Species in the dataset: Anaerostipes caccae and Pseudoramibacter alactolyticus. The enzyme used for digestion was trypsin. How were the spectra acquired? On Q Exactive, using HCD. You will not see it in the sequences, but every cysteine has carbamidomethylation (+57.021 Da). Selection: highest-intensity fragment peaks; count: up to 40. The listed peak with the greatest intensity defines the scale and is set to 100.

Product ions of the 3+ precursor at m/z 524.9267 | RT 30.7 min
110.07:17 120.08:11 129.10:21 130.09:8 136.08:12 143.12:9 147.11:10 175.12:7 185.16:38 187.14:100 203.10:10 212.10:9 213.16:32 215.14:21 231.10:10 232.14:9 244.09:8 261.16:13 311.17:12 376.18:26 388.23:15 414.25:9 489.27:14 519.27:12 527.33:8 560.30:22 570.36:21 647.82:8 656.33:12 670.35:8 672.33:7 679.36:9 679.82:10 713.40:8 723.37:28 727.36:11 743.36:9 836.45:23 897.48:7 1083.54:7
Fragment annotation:
y1 +R: 175.12
y2 +G: 232.14
y4 +GV: 388.23
y5 +M: 519.27
y6 +H: 656.33
y7 +A: 727.36
y9 +GL: 897.48
y11 +DA: 1083.54
y13^2+ +M(ox)Q: 679.82
b2 +TI: 215.14
y13-CH4SO^2+: 647.82
a2: 187.14
int. DAG: 244.09
imm(H): 110.07
Best match: TIM(ox)QDAGLAHMGVGR
Confidence: 0.99
Other possibilities: none
Modified residues: oxidation on M3; Formula: C64H109N21O21S2; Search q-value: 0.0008; Taxon: Pseudoramibacter alactolyticus; Neutral mass: 1571.758 Da; Residues whose order the peaks leave open: T1-I2, M3-Q4, D5-A6, G7-L8, G12-V13